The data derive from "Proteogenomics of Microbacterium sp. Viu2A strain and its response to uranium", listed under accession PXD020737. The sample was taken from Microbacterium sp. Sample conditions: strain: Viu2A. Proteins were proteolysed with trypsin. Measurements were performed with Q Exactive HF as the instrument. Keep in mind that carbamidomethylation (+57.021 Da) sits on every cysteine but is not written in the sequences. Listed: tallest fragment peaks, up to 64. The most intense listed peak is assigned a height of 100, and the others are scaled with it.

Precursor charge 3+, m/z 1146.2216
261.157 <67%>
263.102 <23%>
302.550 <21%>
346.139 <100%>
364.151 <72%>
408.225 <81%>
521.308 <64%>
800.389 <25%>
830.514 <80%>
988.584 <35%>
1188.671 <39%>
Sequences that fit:
- DFTLPGGPQSYIYDASMNYQAEGTPLVIFGGK	fairly confident
Mods: none
Explained intensity: 92%
Bonds covered: 8 of 31
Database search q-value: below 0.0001
Residues the ladder does not order: D1-F2, L4-Q20, A21-E22, G23-T24, P25-V27, G30-K32
What each peak is: y3 261.157; y4 408.225; y5 521.308; y8 830.514; y10 988.584; y12 1188.671; b2 263.102; b3 364.151; b3-H2O 346.139